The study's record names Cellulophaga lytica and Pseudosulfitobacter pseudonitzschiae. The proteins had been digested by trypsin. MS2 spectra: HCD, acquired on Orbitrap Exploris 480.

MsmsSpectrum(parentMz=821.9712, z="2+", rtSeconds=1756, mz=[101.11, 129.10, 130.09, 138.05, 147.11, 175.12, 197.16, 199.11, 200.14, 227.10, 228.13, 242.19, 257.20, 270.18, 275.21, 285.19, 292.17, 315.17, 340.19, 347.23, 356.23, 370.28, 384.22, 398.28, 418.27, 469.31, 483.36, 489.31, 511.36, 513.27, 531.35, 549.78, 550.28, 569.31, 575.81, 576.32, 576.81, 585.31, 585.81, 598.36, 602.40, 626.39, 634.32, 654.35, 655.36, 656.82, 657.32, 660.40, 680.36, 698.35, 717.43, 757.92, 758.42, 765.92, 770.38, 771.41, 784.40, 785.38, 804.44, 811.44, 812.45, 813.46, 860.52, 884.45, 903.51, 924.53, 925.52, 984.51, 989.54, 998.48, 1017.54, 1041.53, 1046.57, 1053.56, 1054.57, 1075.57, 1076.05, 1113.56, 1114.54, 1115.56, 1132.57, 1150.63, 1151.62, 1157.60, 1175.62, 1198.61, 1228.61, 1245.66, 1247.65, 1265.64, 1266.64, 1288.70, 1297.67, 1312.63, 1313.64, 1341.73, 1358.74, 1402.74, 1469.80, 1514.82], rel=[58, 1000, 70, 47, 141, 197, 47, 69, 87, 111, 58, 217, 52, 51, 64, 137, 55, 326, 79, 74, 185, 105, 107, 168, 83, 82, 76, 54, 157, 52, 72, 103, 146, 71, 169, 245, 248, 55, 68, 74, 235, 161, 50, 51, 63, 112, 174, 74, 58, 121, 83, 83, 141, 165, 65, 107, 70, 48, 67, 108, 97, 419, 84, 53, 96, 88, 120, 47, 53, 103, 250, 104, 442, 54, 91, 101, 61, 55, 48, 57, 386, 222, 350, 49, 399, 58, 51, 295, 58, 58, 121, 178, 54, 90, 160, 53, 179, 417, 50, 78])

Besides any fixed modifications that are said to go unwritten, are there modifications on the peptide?
No, none to report.

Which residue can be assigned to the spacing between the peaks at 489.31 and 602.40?
The interval measures 113.09 and matches leucine or isoleucine (L/I), residue mass 113.08.

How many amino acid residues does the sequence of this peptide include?
Residue count: 14.

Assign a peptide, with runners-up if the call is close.
KGVLLDNWDLSVKR - very strong

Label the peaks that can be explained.
m/z 101.11: a1
m/z 175.12: y1
m/z 257.20: a3
m/z 270.18: GVL internal
m/z 285.19: b3
m/z 370.28: a4
m/z 398.28: b4
m/z 483.36: a5
m/z 489.31: y4
m/z 511.36: b5
m/z 602.40: y5
m/z 626.39: b6
m/z 717.43: y6
m/z 757.92: y13++
m/z 758.42: y13++ 13C
m/z 813.46: precursor-NH3++
m/z 903.51: y7
m/z 1017.54: y8
m/z 1041.53: b9
m/z 1115.56: y9-NH3
m/z 1132.57: y9
m/z 1245.66: y10
m/z 1341.73: y11-NH3
m/z 1358.74: y11
m/z 1514.82: y13

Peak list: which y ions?
y1, y4, y5, y6, y7, y8, y9, y10, y11 and y13.

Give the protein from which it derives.
OmpA/MotB domain protein (Celly_2774, F0RB14, Cellulophaga lytica), residues 205 to 218.